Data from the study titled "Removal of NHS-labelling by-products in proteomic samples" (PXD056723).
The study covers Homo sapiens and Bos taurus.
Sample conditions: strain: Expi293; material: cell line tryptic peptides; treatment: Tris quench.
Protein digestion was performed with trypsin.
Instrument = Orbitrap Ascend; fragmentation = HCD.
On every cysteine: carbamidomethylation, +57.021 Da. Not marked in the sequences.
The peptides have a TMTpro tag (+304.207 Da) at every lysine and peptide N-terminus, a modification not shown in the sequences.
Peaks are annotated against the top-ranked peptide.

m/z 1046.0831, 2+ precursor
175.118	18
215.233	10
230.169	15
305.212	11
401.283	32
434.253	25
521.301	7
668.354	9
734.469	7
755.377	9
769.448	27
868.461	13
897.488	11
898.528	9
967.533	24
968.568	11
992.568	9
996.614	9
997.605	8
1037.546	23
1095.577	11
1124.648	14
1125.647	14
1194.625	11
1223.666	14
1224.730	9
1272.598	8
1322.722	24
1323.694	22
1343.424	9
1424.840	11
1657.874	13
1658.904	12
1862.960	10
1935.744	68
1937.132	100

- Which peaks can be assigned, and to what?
  175.118  y1
305.212  cleaved tag
401.283  y3
434.253  b1
668.354  b3
755.377  b4
769.448  y7
868.461  b5
967.533  b6
1095.577  b7
1124.648  y10
1125.647  y10 isotope
1322.722  b9

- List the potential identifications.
    ESFSLVQVQPGVDIIR (99%)